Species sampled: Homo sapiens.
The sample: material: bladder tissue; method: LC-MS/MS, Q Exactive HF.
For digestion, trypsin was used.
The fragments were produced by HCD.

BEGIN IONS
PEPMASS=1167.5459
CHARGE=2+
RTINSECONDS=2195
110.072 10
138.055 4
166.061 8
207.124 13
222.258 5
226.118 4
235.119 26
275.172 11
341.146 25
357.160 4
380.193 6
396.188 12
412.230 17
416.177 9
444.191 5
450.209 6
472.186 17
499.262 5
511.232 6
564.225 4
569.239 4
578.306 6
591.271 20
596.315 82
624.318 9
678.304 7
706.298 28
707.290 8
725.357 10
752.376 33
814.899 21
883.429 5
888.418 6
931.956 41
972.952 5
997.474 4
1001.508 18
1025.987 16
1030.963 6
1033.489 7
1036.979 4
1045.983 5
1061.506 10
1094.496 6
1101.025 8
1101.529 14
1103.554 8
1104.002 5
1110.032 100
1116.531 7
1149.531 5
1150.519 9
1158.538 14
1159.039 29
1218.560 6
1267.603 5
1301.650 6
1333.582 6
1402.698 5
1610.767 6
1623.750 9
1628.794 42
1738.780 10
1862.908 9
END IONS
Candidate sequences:
* DPAGMPHPETGKDLYEPSHGAK, confident
Molecular formula: C101H152N28O34S
Precursor mass error: +1.1 ppm
Source protein: Bifunctional 3'-phosphoadenosine 5'-phosphosulfate synthase 1 (PAPSS1, O43252)
Location: 523-544
Taxon: Homo sapiens
Observed mass: 2333.077 Da
Residues whose order the peaks leave open: P8-E9, G11-K12, G20-A21
Peak assignments: 110.072: imm. H, 207.124: internal-PH-CO, 226.118: internal-PAG, 235.119: internal-PH, 275.172: y(3), 341.146: b(4), 357.160: internal-PAGM, 412.230: y(4), 444.191: a(5), 450.209: internal-PSHGA, 472.186: b(5), 499.262: y(5), 569.239: b(6), 578.306: y(6)-H2O, 591.271: internal-PAGMPH, 596.315: y(6), 678.304: a(7), 706.298: b(7), 725.357: y(7), 814.899: y(15)^2+, 883.429: y(16)^2+, 888.418: y(8), 931.956: y(17)^2+, 997.474: y(18)^2+, 1001.508: y(9), 1025.987: y(19)^2+, 1061.506: y(20)^2+, 1094.496: b(21)^2+, 1101.025: y(21)-H2O^2+, 1101.529: y(21)-H2O^2+ 13C, 1110.032: y(21)^2+, 1116.531: y(10), 1158.538: precursor-H2O^2+, 1159.039: precursor-NH3^2+, 1218.560: b(12), 1301.650: y(12), 1333.582: b(13), 1402.698: y(13), 1628.794: y(15), 1738.780: b(16), 1862.908: y(17)